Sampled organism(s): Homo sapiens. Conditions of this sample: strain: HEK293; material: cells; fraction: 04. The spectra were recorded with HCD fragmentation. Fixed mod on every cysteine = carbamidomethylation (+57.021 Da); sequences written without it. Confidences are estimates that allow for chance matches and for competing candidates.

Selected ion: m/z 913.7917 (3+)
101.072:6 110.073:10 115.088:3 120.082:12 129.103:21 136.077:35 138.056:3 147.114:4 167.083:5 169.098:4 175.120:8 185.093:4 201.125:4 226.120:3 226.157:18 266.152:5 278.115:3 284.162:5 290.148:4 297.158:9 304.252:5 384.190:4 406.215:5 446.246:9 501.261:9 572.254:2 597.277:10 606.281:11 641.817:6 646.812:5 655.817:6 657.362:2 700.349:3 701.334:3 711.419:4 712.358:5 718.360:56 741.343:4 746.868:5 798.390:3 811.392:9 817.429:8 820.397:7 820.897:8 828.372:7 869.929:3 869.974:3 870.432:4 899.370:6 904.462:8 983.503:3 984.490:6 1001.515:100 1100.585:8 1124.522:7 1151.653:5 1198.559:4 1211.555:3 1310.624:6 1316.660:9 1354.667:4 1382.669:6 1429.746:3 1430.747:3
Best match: PKPGSNCSPAQSVLSEVPSVPTNGMAK [99%]
Mods: only the fixed ones; Molecular formula: C115H191N33O40S2; Calculated mass: 2738.3368 Da; Mass error: +6.0 ppm; Matched intensity: 75%; Cleavages seen: 14 of 26; Protein match: Ubiquitin-like modifier-activating enzyme 1 (UBA1, P22314); Organism: Homo sapiens; Stretches of unproven order: P1-K2, P3-C7, P9-Q11, S15-E16, P21-N23, G24-A26
What each peak is:
y1	147.114
y4	406.215
y7	718.360
y8	817.429
y9	904.462
y10	1001.515
y10^2+	501.261
y11	1100.585
y13	1316.660
y14	1429.746
b2	226.157
b7	741.343
b8	828.372
b11	1124.522
b12	1211.555
b12^2+	606.281
b13	1310.624
b13^2+	655.817
b14^2+	712.358
b16^2+	820.397
b17^2+	869.929
y1-18	129.103
y2-17	201.125
y7-18	700.349
y7-17	701.334
y10-18	983.503
y10-17	984.490
b12-18^2+	597.277
b13-18^2+	646.812
b15-18^2+	746.868
b16-18^2+	811.392
int(SP-18)	167.083
int(PA)	169.098
int(SP)	185.093
int(VPS-18)	266.152
int(VPS)	284.162
int(PAQ)	297.158
int(SPAQ)	384.190
int(PTNGMA)	572.254
imm. Q	101.072
b16^2+ iso1	820.897
b17^2+ iso1	870.432
y14 iso1	1430.747